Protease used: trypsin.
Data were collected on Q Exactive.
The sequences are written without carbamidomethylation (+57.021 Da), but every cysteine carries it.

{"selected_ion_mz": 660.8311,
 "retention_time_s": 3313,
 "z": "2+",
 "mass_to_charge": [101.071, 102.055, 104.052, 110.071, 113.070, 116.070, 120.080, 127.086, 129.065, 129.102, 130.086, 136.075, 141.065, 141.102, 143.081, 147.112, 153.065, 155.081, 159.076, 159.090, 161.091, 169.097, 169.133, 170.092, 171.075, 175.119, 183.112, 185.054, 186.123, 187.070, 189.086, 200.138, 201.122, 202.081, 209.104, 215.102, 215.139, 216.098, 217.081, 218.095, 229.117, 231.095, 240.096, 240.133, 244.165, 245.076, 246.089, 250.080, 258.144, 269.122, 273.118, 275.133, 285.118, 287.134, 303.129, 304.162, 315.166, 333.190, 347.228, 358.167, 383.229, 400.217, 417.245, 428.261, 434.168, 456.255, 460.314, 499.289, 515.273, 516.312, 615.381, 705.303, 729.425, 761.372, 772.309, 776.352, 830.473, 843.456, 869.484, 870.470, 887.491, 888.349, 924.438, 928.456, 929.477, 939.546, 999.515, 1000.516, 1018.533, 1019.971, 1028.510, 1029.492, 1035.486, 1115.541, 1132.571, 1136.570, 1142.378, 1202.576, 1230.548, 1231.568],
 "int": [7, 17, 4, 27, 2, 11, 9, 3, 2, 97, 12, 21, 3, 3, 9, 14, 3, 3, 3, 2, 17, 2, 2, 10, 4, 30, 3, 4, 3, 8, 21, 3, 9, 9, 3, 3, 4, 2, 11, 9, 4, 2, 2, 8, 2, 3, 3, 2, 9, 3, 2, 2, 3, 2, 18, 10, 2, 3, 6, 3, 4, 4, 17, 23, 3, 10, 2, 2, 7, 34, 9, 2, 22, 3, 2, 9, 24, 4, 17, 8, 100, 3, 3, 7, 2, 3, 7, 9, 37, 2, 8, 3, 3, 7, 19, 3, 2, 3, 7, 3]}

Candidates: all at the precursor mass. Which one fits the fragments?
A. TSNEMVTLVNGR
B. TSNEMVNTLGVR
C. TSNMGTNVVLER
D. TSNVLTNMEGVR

Answer C: TSNMGTNVVLER.

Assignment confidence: high
Identified fragments:
102.055  imm. E
104.052  imm. M
141.065  internal GT-H2O
159.076  internal GT
161.091  a2
171.075  b2-H2O
175.119  y1
189.086  b2
202.081  internal SN
216.098  internal TN
218.095  internal NM-CO
246.089  internal NM
273.118  internal GTN
275.133  a3
285.118  b3-H2O
287.134  y2-NH3
303.129  b3
304.162  y2
315.166  internal TNV
400.217  y3-NH3
417.245  y3
434.168  b4
499.289  y4-NH3
516.312  y4
615.381  y5
729.425  y6
830.473  y7
869.484  y8-H2O
870.470  y8-NH3
887.491  y8
1000.516  y9-H2O
1018.533  y9
1115.541  y10-NH3
1132.571  y10
1202.576  y11-NH3